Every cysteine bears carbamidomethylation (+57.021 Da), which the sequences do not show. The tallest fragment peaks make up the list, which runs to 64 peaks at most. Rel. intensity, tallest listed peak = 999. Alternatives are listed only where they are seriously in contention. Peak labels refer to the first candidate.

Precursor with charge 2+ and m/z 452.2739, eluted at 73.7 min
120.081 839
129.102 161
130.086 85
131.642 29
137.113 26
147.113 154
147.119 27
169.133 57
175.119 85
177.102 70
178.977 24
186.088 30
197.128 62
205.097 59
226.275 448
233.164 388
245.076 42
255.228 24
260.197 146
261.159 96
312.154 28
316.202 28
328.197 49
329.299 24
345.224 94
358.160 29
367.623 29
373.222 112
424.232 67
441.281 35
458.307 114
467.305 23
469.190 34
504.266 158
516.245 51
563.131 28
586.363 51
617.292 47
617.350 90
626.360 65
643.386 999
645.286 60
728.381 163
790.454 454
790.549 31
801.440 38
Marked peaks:
y1 +R	175.119
y3 +GL	345.224
y4 +L	458.307
y5 +Q	586.363
y6 +G	643.386
y7 +F	790.454
b2 +LF	261.159
y3-NH3	328.197
y4-NH3	441.281
y6-NH3	626.360
a2	233.164
int. FG-CO	177.102
int. GQ	186.088
int. FG	205.097
imm(F)	120.081
Peptide call: LFGQLGLR
Match confidence: 0.99
PTMs: none | Calculated monoisotopic mass: 902.5338 Da | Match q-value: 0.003

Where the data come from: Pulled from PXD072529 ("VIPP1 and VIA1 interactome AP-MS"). Species listed for the study: Synechocystis sp. PCC 6803 and Chlamydomonas reinhardtii. Recorded for this sample: extract: co-immunoprecipitation eluate, in-gel trypsin digest. Proteins were digested with trypsin. For these spectra the fragmentation method was HCD.